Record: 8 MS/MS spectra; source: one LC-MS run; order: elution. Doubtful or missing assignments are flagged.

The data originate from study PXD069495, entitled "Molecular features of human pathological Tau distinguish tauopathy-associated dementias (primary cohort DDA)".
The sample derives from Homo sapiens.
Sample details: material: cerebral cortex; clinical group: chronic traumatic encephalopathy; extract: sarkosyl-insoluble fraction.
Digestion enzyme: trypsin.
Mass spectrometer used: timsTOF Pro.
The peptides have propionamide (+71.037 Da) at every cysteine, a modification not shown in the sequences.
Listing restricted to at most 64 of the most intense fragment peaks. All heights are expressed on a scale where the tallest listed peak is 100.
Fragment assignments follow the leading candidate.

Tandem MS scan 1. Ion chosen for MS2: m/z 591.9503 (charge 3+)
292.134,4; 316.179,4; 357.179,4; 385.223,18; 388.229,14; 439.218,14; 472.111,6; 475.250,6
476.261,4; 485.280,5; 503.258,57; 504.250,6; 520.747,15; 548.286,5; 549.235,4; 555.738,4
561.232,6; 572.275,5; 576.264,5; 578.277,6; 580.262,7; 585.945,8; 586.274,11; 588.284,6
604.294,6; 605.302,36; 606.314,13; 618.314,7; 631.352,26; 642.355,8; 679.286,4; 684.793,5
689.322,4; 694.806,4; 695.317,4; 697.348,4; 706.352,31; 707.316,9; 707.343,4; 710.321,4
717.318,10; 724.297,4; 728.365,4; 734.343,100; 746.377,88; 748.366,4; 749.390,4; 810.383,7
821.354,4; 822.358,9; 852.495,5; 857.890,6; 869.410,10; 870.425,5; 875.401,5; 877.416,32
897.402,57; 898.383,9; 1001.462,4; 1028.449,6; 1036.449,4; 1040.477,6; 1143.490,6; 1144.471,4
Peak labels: no ion series assigned
Best hit: no reliable match

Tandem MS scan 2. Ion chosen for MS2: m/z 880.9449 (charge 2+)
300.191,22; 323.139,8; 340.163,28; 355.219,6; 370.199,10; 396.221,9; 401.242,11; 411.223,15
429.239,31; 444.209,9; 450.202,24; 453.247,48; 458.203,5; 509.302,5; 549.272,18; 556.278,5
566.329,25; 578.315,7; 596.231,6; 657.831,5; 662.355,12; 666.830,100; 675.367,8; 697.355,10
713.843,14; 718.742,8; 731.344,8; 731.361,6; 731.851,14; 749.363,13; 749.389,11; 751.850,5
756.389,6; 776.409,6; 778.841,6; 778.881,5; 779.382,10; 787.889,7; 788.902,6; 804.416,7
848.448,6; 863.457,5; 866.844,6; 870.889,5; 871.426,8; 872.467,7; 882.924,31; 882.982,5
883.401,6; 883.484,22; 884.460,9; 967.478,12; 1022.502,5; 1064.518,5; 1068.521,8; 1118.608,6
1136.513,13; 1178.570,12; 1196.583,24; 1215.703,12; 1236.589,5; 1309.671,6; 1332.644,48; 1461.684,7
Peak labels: y3 at 450.202, y4 at 549.272, y5 at 662.355, y6 at 749.389, y7 at 848.448, y9 at 1064.518, y10 at 1178.570, y12 at 1332.644, y12++ at 666.830, y13 at 1461.684, y13++ at 731.344, y14++ at 787.889, b3 at 300.191, b4 at 429.239, b7 at 697.355, y12-H2O++ at 657.831, y14-H2O++ at 778.881, y14-NH3++ at 779.382, b4-H2O at 411.223, a4 at 401.242
Best hit: SVLEPGNSEVSLVCEK (99%)
Molecular formula: C74H125N19O28S
Precursor error: +5.1 ppm
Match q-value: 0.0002
Species: Homo sapiens

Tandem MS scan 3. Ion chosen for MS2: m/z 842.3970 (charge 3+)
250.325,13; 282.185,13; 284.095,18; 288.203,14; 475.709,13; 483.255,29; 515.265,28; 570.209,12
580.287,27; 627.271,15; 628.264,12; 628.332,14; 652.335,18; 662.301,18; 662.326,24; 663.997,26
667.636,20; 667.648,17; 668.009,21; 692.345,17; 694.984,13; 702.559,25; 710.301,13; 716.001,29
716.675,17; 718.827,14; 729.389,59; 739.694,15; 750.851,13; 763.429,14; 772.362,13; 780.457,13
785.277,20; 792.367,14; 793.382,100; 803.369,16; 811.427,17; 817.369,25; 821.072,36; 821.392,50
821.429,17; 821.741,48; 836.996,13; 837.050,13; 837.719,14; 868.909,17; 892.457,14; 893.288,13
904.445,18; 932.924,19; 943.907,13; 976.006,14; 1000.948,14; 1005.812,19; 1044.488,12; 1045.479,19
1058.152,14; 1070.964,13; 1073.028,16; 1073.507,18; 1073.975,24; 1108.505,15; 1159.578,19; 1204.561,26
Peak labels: y5 at 692.345, y6 at 793.382, y7 at 892.457, y8++ at 515.265, y11++ at 718.827, y16++ at 1000.948, y17++ at 1044.488, y19++ at 1108.505, y20+++ at 772.362, b7 at 662.326, b9 at 904.445, b12 at 1204.561, b15++ at 817.369, y6-CH4SO at 729.389, y11-NH3++ at 710.301, a3 at 282.185
Best hit: [-18.0106]-EVVAGSHELGQDYEHVTM[+15.9949]LQER (65%)

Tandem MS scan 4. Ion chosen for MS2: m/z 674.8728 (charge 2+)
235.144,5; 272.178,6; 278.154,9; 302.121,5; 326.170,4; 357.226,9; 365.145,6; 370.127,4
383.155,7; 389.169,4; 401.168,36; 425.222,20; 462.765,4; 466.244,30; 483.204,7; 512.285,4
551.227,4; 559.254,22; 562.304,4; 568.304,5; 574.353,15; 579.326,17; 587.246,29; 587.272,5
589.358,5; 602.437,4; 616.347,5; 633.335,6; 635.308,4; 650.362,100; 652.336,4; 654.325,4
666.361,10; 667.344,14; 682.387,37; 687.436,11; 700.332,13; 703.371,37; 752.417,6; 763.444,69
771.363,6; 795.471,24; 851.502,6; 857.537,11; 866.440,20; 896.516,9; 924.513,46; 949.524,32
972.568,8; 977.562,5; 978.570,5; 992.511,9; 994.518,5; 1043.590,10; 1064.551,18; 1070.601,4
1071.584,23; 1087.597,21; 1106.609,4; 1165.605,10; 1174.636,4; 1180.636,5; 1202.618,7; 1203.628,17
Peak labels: y2 at 278.154, y3 at 425.222, y5 at 667.344, y8 at 992.511, b3 at 357.226, b6 at 682.387, b7 at 795.471, b8 at 924.513, b8++ at 462.765, b9 at 1071.584, b10 at 1202.618, a8 at 896.516, a9 at 1043.590, prec-NH3++ at 666.361, internal PLD at 326.170
Best hit: SLRPLDIEFMK (50%); or SLRPLDLEFMK (50%)
Leucine and isoleucine cannot be told apart here.

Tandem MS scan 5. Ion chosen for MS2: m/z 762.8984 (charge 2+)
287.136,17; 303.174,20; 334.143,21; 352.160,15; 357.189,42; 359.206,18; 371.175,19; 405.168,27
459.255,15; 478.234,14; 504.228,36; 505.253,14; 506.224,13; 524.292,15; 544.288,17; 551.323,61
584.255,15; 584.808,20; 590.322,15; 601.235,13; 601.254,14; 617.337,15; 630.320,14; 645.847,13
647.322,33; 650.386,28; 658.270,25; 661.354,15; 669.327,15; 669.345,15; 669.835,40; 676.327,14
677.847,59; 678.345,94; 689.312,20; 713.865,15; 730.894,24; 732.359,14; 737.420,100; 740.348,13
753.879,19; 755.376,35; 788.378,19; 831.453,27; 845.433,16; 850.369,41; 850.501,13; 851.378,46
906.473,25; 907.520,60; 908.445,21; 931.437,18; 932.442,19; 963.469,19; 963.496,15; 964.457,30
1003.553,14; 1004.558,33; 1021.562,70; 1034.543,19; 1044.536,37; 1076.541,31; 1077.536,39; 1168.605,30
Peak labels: y4 at 551.323, y5 at 650.386, y6 at 737.420, y7 at 850.501, y8 at 907.520, y9 at 1021.562, y10 at 1168.605, y10++ at 584.808, y11++ at 677.847, b3 at 357.189, b4 at 504.228, b7 at 788.378, y9-H2O at 1003.553, y9-NH3 at 1004.558, y11-CH4SO++ at 645.847, y11-NH3++ at 669.327, b5-NH3 at 601.235, b6-NH3 at 658.270, prec-H2O++ at 753.879, y11++ isotope at 678.345
Best hit: VAWM[+15.9949]NGLSVYQIK (99%)
Molecular formula: C70H109N17O19S
Precursor error: +1.1 ppm
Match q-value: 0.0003
Species: Homo sapiens

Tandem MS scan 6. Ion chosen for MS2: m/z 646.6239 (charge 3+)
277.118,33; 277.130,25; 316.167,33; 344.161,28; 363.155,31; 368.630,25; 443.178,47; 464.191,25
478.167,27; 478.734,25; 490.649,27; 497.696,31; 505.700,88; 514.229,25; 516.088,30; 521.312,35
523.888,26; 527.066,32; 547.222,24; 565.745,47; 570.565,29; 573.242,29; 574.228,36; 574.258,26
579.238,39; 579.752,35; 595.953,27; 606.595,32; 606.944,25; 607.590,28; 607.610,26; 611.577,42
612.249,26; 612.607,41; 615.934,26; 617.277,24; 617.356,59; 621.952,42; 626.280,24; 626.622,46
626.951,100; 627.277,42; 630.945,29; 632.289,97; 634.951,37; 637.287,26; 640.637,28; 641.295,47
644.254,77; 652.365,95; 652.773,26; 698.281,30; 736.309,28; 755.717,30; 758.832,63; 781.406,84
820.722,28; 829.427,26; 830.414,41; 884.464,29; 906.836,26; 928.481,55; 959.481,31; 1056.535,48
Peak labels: y6 at 652.365, y7 at 781.406, y8 at 928.481, y9 at 1056.535, b8++ at 505.700, b9++ at 579.238, b6-NH3++ at 368.630
Best hit: IRPGEFEQFESTIGFK + an iron(III) ion in place of three protons (+52.911 Da) (site open) (40%)

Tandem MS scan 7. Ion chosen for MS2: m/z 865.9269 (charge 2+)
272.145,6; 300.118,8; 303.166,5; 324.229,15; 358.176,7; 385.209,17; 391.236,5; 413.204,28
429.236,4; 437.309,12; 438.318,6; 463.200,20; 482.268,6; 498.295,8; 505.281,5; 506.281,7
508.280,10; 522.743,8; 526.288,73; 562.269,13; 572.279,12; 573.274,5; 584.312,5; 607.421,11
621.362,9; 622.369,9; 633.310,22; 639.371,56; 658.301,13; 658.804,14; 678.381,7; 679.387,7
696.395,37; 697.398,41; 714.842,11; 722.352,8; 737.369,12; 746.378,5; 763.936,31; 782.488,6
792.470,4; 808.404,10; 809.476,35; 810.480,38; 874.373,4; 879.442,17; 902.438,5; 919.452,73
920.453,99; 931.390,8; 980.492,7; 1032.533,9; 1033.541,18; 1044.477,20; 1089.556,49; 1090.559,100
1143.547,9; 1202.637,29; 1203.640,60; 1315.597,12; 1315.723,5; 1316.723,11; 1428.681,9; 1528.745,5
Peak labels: y3 at 303.166, b7 at 874.373, b8 at 931.390, b9 at 1044.477, b9++ at 522.743, b10 at 1143.547, b10++ at 572.279, b12 at 1315.597, b12++ at 658.301, b13 at 1428.681, b13++ at 714.842, b12++ isotope at 658.804
Best hit: HFDPFTEGIVDGIVAN (80%)

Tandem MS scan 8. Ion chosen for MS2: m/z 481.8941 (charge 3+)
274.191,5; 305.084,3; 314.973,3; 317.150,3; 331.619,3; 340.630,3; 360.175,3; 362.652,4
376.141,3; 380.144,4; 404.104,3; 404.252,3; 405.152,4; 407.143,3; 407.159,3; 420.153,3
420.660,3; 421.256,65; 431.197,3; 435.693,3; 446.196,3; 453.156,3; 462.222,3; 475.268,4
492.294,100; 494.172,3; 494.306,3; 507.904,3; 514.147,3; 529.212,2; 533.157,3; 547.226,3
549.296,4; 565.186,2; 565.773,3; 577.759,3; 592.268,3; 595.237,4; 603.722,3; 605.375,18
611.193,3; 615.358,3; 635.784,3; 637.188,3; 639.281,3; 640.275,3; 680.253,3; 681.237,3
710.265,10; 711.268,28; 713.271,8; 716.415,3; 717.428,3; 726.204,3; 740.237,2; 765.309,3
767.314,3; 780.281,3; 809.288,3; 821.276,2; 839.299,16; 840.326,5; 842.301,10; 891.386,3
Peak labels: y2 at 274.191, y3 at 421.256, y4 at 492.294, y5 at 605.375, b5 at 595.237, b6 at 710.265, b7 at 839.299, y4-NH3 at 475.268, y6-H2O at 716.415, b7-H2O at 821.276
Best hit: VESLLDELAFVR, carrying an iron(III) ion in place of three protons (+52.911 Da) at an undetermined site (90%)
Species: Homo sapiens